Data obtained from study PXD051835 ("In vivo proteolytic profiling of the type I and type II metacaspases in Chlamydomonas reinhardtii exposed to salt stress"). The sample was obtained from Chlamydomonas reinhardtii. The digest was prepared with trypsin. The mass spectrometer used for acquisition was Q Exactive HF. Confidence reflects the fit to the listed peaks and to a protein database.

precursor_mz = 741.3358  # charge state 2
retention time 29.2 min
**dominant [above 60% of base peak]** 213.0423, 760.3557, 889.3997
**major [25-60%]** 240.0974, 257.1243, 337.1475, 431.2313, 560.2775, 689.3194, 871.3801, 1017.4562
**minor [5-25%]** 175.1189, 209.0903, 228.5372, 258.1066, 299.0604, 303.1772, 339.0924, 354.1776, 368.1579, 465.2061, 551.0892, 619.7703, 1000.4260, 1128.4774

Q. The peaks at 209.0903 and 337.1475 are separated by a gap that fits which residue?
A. Gap: 128.0572 | Match: glutamine (Q) | Residue mass: 128.0586

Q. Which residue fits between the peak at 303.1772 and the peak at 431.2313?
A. With a residue mass of 128.0586, glutamine (Q) matches the gap of 128.0541.

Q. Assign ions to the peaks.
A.
ion	m/z
y1	175.1189
y2	303.1772
y3	431.2313
y4	560.2775
y5	689.3194
y6	760.3557
y7	889.3997
y8	1017.4562
b2	209.0903
b3	337.1475
b4	465.2061
y7-H2O	871.3801
y8-NH3	1000.4260
y9-NH3	1128.4774
internal QE-H2O	240.0974
internal QQ	257.1243
internal QE	258.1066
internal PQQ	354.1776

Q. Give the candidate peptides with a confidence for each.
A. (pyro)-QPQQQEAEEQQR - 0.99

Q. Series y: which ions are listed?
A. y1, y2, y3, y4, y5, y6, y7 and y8.

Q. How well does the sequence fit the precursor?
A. Expected m/z 741.3344; deviation +1.9 ppm.

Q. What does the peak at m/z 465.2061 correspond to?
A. The signal at m/z 465.2061 corresponds to b4, namely the first 4 residues (QPQQ), charge 1+.